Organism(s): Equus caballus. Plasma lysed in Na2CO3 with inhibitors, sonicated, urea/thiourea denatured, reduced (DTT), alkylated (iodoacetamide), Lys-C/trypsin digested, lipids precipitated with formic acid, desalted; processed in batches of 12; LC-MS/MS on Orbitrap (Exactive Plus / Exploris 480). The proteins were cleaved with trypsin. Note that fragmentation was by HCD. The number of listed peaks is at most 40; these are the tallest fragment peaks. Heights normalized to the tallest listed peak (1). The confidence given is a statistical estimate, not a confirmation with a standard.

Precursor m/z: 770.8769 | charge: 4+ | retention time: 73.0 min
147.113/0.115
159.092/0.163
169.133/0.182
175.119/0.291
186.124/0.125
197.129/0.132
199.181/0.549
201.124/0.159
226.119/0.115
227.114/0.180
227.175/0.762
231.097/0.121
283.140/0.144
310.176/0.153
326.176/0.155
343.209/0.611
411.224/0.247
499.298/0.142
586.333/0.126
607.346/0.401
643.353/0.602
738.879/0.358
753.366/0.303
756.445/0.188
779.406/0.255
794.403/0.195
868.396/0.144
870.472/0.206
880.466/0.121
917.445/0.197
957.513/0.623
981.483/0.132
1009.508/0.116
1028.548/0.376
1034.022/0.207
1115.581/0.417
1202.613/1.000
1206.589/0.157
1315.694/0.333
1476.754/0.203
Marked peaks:
* 147.113 = y1 +K
* 310.176 = y2 +Y
* 411.224 = y3 +T
* 607.346 = y5 +PV
* 880.466 = y7 +SW
* 1009.508 = y8 +E
* 1476.754 = y12
* 738.879 = y12 2+
* 981.483 = y16 2+
* 917.445 = b9
* 794.403 = y13-NH3 2+
* 283.140 = b3-H2O
* 159.092 = immonium W
Match: DGKPVESGFTTEEVQPQNKESWPVTYK
Match probability: 0.90
Formula: C137H206N34O47
Calculated mass: 3079.4775 Da
Precursor mass error: +0.3 ppm
Explained intensity: 23%
Backbone bonds with an ion: 9 of 26
From protein: Ig mu chain C region (IGHM, A0A3Q2H908)
Protein positions: 278-304
Taxon: Equus caballus
Measured neutral mass: 3079.478 Da
Order not fixed by the main ion series: D1-F9, E12-Q15, P16-K19, S21-W22, P23-V24